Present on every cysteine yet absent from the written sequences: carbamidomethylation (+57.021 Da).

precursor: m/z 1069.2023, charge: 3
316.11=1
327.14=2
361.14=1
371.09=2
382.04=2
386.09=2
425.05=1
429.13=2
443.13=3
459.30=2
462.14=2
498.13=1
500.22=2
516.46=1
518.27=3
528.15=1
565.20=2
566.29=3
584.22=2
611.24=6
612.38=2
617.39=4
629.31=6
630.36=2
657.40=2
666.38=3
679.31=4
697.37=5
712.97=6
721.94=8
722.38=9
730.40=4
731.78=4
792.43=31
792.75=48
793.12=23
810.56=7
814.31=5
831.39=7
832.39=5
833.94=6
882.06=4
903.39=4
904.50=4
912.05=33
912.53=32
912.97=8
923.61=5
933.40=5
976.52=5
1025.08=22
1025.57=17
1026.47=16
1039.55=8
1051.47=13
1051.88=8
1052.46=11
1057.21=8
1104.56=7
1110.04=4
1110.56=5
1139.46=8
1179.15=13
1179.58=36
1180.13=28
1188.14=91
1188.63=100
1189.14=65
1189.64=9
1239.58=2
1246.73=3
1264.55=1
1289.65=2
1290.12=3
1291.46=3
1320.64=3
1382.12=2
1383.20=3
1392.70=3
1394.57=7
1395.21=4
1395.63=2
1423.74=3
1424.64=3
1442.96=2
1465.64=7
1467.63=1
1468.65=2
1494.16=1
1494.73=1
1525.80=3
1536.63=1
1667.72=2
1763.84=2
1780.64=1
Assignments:
y7: 810.56
y12: 1442.96
y12(2+): 722.38
y16(2+): 912.05
y17(2+) +E: 976.52
y18(2+) +P: 1025.08
y22(2+): 1188.14
y22(3+): 792.75
y25(2+) +WSD: 1382.12
b4: 443.13
b5 +W: 629.31
b7 +SD: 831.39
b17: 1763.84
y22-H2O(2+): 1179.15
b5-H2O: 611.24
b5-H2O iso1: 612.38
b5 iso1: 630.36
b7 iso1: 832.39
Matches:
1. EALEWSDPAASPEPPADEALRYPATRIPR | 0.99
PTMs: none
Molecular formula: C142H217N39O46
Mass error: +0.3 ppm
Cleavages seen: 8 of 28
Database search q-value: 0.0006
Protein's organism: Acidithiobacillus caldus
Precursor neutral mass: 3204.585 Da

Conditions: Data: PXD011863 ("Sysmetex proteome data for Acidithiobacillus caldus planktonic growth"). Sample origin: Acidithiobacillus caldus. Sample details: material: planktonic cells. The enzyme used for digestion was trypsin. Acquired on LTQ Orbitrap Elite. MS2 resolution: low (0.5 m/z tolerance).